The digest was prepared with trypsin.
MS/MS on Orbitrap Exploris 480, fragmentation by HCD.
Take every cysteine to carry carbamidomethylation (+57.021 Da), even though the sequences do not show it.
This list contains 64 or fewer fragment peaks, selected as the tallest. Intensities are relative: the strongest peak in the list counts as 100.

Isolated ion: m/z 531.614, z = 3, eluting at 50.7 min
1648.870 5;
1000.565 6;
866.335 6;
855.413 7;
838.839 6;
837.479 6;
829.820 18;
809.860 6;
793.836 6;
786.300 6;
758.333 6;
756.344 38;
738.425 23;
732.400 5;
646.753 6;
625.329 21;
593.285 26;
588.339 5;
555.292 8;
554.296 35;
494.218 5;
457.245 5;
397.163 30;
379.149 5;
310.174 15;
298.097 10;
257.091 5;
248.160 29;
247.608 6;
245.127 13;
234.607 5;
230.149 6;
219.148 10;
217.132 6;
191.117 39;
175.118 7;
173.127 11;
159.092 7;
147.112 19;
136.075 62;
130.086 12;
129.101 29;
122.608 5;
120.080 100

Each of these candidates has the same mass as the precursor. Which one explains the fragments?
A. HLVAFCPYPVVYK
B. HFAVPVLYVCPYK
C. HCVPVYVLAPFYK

C, sequence HCVPVYVLAPFYK.

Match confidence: high
Ions assigned:
- 147.112: y1
- 310.174: y2
- 457.245: y3
- 554.296: y4
- 625.329: y5
- 738.425: y6
- 837.479: y7
- 1000.565: y8
- 298.097: b2
- 397.163: b3
- 494.218: b4
- 247.608: b4^2+
- 593.285: b5
- 756.344: b6
- 855.413: b7
- 129.101: y1-18
- 130.086: y1-17
- 379.149: b3-18
- 217.132: internal PF-28
- 245.127: internal PF
- 120.080: immonium F
- 136.075: immonium Y